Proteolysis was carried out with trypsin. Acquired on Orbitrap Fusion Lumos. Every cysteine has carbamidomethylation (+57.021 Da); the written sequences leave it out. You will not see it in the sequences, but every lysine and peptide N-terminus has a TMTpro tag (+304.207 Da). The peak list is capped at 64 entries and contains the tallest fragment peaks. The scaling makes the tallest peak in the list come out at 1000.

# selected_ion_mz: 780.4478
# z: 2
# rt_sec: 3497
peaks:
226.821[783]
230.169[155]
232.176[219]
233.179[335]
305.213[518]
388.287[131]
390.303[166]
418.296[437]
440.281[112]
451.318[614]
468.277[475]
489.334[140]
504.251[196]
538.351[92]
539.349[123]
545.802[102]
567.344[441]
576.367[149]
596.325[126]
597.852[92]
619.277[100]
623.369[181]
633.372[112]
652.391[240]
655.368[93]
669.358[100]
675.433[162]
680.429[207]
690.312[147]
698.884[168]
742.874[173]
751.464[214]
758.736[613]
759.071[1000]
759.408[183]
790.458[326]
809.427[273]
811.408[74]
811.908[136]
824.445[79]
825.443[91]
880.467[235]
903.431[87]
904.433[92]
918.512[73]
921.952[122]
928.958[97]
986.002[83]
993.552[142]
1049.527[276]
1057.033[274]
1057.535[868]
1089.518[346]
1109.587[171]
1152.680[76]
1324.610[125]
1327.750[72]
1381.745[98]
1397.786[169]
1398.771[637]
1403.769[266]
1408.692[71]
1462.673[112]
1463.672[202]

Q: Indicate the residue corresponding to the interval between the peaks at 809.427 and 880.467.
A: The residue matching the gap of 71.040 is alanine (A), residue mass 71.037.

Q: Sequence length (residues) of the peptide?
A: 9 residues.

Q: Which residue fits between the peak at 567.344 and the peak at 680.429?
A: The residue matching the gap of 113.085 is leucine or isoleucine (L/I), residue mass 113.084.

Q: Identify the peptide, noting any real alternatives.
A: YVLAGEGN[Deamidated]K
Match probability: 98%

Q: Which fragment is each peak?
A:
m/z 451.318: y1
m/z 305.213: intact tag
m/z 468.277: b1
m/z 567.344: b2
m/z 809.427: y5
m/z 880.467: y6
m/z 751.464: b4
m/z 680.429: b3
m/z 623.369: y3
m/z 1109.587: b8
m/z 993.552: y7
m/z 539.349: a2
m/z 440.281: a1

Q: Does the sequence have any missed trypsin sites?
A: Missed cleavages: none.